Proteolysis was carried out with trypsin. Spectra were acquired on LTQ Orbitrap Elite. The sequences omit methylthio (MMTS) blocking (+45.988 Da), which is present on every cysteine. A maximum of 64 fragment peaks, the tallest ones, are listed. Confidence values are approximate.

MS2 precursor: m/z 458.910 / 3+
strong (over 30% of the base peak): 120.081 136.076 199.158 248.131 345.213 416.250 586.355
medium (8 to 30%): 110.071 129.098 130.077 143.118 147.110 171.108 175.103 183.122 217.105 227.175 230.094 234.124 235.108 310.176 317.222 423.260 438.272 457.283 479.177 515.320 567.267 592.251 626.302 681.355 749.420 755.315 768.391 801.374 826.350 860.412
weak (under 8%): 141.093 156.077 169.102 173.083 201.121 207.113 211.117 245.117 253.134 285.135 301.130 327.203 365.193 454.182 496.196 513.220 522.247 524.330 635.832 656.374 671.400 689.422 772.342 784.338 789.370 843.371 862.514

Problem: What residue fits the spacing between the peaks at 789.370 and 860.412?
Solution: They sit 71.042 apart, and that matches alanine (A) (residue mass 71.037).

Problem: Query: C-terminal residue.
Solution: Lysine [K].

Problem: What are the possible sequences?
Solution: NFNHLYAVAPTK
Confidence: 99%

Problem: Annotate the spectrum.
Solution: 110.071 immonium H, 120.081 immonium F, 136.076 immonium Y, 207.113 int(YA-CO), 234.124 a2, 235.108 int(YA), 327.203 y3-H2O, 345.213 y3, 365.193 int(NHL), 416.250 y4, 496.196 b4-NH3, 513.220 b4, 515.320 y5, 586.355 y6, 626.302 b5, 749.420 y7, 772.342 b6-NH3, 789.370 b6, 843.371 b7-NH3, 860.412 b7, 862.514 y8

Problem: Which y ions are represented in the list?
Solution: y3, y4, y5, y6, y7 and y8.

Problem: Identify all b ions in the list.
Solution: b4, b5, b6 and b7.